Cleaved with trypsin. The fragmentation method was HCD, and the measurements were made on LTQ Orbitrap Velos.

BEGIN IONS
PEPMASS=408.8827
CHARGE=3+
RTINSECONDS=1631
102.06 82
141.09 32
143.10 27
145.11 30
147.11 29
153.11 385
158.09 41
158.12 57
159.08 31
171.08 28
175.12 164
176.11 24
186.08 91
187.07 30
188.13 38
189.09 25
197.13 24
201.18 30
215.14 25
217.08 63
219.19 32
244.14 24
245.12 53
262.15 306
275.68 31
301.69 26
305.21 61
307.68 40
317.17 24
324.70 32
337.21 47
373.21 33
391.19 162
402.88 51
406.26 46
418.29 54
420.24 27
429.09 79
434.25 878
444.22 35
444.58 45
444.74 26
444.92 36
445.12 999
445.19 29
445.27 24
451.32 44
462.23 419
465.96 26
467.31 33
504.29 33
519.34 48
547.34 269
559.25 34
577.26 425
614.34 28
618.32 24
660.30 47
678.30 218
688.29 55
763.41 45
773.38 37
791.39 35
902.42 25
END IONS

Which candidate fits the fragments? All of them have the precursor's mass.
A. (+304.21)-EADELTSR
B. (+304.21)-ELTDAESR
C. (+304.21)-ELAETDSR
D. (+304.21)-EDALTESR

The peptide is (+304.21)-ELTDAESR (B). The b and y ion matches total 4 for A, 10 for B, 7 for C and 5 for D.

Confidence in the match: 0.99
Explained peaks: 102.06 (E immonium), 158.09 (y1-NH3), 159.08 (int(DA-CO)), 175.12 (y1), 187.07 (int(DA)), 189.09 (int(TD-CO)), 197.13 (int(LT-H2O)), 215.14 (int(LT)), 217.08 (int(TD)), 244.14 (y2-H2O), 245.12 (y2-NH3), 262.15 (y2), 305.21 (whole tag), 391.19 (y3), 402.88 (prec-H2O³⁺), 406.26 (a1), 434.25 (b1), 444.22 (y4-H2O), 462.23 (y4), 519.34 (a2), 547.34 (b2), 559.25 (y5-H2O), 577.26 (y5), 660.30 (y6-H2O), 678.30 (y6), 763.41 (b4), 773.38 (y7-H2O), 791.39 (y7)